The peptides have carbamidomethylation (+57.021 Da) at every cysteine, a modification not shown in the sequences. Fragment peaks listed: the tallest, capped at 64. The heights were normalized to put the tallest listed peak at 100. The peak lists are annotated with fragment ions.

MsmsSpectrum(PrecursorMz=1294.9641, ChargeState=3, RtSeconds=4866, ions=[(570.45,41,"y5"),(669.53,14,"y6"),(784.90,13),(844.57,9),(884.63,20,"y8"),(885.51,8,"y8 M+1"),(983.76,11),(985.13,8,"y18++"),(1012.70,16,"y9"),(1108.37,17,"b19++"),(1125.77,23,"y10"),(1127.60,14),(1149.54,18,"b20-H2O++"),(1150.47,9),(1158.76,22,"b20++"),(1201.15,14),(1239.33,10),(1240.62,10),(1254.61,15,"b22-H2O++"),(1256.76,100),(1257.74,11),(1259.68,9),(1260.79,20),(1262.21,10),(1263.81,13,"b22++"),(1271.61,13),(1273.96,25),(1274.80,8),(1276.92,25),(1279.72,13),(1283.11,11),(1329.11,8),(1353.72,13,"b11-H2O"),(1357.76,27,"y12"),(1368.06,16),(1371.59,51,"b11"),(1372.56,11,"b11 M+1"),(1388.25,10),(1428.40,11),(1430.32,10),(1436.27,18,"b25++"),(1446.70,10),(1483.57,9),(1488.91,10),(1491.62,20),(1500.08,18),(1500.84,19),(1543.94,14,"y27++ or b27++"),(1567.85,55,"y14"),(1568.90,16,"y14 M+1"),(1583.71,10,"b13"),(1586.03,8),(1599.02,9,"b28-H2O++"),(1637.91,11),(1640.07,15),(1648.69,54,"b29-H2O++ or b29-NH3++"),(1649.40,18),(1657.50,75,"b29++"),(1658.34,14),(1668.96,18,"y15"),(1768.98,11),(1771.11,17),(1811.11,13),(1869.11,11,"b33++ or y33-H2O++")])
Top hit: QTRPVQSWLCDPDAMEQGDTPLTMLQSQVPNIVK
Estimated confidence: 90%
Elemental formula: C166H268N46O55S3
Precursor error: -1.2 ppm
Matched intensity: 51%
Bonds covered: 11 of 33
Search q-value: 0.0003
Protein match: Cullin-associated NEDD8-dissociated protein 1 (Cand1, Q6ZQ38)
Residues: 404-437
Measured neutral mass: 3881.870 Da

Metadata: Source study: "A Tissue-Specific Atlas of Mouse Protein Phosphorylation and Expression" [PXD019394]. Sample source (organism): Mus musculus. Protease used: trypsin. Recorded with CID fragmentation (instrument: LTQ Orbitrap). Fragment tolerance: 0.5 m/z.